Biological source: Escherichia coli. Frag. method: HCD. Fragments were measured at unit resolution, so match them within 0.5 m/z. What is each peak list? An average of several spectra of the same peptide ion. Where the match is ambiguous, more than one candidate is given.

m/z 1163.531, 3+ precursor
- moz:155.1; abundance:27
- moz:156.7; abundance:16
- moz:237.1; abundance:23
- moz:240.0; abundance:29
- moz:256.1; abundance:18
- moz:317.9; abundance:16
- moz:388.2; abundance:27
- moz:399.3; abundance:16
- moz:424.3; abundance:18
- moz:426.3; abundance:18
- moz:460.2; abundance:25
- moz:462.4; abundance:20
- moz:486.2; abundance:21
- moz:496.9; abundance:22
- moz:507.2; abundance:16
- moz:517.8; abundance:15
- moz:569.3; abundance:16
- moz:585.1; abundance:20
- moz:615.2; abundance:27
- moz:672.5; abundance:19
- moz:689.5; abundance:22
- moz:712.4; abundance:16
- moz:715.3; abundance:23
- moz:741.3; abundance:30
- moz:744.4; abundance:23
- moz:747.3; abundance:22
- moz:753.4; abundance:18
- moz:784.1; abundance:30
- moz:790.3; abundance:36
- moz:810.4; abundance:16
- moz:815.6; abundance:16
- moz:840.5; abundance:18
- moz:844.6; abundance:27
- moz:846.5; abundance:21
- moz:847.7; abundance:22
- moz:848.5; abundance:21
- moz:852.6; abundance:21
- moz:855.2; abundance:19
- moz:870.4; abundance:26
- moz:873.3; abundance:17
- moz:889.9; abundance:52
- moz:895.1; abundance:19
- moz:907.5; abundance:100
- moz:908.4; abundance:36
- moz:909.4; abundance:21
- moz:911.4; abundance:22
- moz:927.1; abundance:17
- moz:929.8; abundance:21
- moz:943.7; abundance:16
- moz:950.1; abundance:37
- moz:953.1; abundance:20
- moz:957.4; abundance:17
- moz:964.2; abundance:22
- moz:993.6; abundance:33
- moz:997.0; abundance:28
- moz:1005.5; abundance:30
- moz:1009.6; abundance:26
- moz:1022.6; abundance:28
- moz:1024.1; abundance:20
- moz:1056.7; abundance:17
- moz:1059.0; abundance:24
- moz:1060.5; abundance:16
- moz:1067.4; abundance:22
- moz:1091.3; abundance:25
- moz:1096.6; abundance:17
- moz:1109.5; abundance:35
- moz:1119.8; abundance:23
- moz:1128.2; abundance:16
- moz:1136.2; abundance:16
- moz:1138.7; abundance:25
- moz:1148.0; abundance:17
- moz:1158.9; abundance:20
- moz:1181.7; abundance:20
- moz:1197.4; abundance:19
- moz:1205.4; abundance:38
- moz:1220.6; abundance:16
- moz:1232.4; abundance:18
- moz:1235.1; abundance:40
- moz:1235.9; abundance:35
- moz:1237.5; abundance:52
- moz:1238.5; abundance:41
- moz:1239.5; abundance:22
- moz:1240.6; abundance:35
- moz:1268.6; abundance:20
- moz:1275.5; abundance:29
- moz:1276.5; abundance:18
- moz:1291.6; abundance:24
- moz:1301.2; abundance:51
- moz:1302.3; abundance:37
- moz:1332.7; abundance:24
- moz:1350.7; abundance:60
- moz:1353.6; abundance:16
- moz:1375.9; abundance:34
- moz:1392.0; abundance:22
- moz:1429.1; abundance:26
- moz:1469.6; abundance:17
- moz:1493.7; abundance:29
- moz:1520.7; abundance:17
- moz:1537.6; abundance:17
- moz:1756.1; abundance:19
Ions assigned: 569.3 -> y5; 753.4 -> y7 +LA; 810.4 -> y8 +G; 907.5 -> y9 +P; 1022.6 -> y10 +D; 1109.5 -> y11 +S; 1237.5 -> y13 +GA; 1350.7 -> y14 +L; 1268.6 -> y24(2+); 388.2 -> b4; 790.3 -> b8; 1493.7 -> b14; 747.3 -> b14(2+); 1005.5 -> b18(2+); 1220.6 -> y13-NH3; 1332.7 -> y14-H2O; 256.1 -> b3-NH3; 1181.7 -> b22-H2O(2+); 1291.6 -> b12 or b24(2+); 908.4 -> y9 isotope; 1238.5 -> y13 isotope
Proposed peptides:
1. SQGN(deam)MAVTYKPLSDSDWQELGASDPGLASGDYK | confident
Chemical formula: C150H226N38O56S | Intensity explained: 27% | Order not shown by the fragments: S1-N4, M5-T8, K10-D14, S15-Q18, G21-A22, L27-A28, S29-K33